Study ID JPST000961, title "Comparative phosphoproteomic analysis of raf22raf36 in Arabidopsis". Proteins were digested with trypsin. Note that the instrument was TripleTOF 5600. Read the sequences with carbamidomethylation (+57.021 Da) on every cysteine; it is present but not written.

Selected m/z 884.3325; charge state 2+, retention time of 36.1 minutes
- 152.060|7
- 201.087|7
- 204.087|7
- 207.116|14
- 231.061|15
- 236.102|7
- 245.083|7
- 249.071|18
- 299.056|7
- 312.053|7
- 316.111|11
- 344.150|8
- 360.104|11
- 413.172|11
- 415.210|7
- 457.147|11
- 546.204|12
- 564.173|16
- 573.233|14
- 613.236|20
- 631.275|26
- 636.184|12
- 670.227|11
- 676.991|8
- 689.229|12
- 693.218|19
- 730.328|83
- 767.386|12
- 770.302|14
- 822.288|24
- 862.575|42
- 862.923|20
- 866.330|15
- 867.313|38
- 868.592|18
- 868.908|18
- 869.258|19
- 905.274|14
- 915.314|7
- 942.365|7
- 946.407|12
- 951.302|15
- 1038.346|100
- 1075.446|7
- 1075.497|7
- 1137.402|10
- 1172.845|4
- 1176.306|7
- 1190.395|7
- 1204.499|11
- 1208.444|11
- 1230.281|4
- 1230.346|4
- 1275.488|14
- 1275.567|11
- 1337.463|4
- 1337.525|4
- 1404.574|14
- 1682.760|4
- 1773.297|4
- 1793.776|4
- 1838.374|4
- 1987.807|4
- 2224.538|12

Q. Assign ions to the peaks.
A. y2 = 249.071, y5 = 564.173, y6 = 693.218, y8 = 951.302, y9 = 1038.346, y10 = 1137.402, y11 = 1208.444, y12 = 1337.463, b7 = 730.328, b9 = 946.407, b10 = 1075.446, b11 = 1204.499, b13 = 1404.574, y2-H2O = 231.061, b4-H2O = 413.172, b6-H2O = 613.236, int(EA) = 201.087, int(DEA) = 316.111, int(EDD) = 360.104

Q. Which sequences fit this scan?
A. SEVDEAVSEEEAEDDD [99%]

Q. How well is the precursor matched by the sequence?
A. Theoretical m/z = 884.3318, thus error = +0.8 ppm.